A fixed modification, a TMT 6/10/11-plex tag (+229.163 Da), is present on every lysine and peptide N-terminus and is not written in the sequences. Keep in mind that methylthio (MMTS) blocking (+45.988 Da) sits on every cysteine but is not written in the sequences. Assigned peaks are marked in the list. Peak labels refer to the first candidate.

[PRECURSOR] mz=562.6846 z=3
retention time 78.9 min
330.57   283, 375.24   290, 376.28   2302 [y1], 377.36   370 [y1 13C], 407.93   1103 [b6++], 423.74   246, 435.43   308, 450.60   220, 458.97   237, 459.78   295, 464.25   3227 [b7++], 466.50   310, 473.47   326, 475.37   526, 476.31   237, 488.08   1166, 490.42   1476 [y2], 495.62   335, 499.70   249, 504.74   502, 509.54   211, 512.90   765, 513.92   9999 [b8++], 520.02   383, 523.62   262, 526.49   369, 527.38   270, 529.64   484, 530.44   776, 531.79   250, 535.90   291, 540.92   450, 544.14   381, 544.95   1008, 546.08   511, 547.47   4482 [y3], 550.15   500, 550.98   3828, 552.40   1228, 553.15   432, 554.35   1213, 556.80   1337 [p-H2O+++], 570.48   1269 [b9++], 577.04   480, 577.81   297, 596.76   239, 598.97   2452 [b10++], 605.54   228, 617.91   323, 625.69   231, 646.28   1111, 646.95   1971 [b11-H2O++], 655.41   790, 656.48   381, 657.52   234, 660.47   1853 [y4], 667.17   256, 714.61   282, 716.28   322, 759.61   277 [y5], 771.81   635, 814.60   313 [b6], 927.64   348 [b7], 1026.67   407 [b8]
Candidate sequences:
- GIPIGM[Oxidation]LVLGNK - 99%
Precursor error: +0.3 ppm; Cleavages seen: 6 of 11; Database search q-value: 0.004; Protein's organism: Homo sapiens; Precursor neutral mass: 1685.032 Da; Stretches of unproven order: G1-M6

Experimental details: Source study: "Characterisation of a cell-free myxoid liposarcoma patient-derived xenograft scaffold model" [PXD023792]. This sample is of Homo sapiens origin. Experimental condition: material: decellularised tumour scaffold; clinical group: myxoid liposarcoma. Enzyme: trypsin. Spectra from Orbitrap Fusion, fragmentation method CID. Fragment m/z values are accurate only to about 0.5.